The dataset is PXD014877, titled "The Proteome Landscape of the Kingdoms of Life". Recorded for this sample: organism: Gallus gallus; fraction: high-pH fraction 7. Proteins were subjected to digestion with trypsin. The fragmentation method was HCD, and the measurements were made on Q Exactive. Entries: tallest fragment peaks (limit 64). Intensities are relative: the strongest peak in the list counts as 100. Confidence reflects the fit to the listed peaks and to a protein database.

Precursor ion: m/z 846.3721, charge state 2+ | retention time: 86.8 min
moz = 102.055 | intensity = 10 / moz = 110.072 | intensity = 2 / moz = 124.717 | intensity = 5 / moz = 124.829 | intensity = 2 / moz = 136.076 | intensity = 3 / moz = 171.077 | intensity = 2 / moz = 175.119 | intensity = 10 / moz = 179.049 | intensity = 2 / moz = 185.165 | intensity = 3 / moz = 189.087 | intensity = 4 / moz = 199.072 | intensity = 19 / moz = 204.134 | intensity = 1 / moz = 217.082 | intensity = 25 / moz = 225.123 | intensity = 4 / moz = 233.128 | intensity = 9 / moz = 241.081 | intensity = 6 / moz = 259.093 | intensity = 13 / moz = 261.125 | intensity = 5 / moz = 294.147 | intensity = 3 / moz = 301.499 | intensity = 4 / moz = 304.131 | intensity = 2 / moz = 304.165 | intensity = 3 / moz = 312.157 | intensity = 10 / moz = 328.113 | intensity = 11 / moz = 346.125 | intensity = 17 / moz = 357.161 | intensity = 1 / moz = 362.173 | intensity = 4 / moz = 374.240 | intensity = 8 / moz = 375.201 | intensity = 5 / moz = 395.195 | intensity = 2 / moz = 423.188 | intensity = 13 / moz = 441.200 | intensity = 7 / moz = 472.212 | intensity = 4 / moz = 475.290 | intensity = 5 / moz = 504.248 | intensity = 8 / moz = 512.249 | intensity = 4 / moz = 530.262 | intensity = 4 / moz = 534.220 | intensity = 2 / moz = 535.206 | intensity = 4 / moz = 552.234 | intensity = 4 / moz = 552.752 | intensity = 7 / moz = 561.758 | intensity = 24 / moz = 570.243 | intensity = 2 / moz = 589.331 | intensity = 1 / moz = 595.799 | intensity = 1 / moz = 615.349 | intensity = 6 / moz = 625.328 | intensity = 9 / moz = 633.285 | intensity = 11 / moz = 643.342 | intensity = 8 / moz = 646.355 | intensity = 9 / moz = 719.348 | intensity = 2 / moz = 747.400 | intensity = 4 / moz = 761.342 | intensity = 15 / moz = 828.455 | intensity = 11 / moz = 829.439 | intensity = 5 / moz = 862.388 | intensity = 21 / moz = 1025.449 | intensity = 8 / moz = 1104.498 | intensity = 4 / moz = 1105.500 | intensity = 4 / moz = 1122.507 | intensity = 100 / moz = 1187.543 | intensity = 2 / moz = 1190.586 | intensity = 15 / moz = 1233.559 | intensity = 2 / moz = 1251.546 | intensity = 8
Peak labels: 175.119 y1; 304.165 y2; 375.201 y3; 504.248 y4; 633.285 y5; 761.342 y6; 862.388 y7; 1025.449 y8; 1122.507 y9; 561.758 y9(2+); 1251.546 y10; 225.123 b2; 312.157 b3; 441.200 b4; 570.243 b5; 1104.498 y9-18; 1105.500 y9-17; 552.752 y9-18(2+); 1233.559 y10-18; 294.147 b3-18; 423.188 b4-18; 552.234 b5-18; 189.087 internal SE-28; 199.072 internal SE-18; 217.082 internal SE; 233.128 internal PY-28; 241.081 internal EE-18; 259.093 internal EE; 261.125 internal PY; 328.113 internal SEE-18; 346.125 internal SEE; 362.173 internal PYT; 102.055 E immonium; 136.076 Y immonium
Candidate peptides:
#1 [Gln->pyro-Glu]-QLSEEPYTQEEAER	0.99
Formula: C71H106N18O30
Calculated monoisotopic mass: 1690.7322 Da
Explained intensity: 75%
Source protein: Zinc finger protein 593 (ZNF593, Q5ZIT0)
Organism: Gallus gallus
Residues whose order the peaks leave open: Q1-L2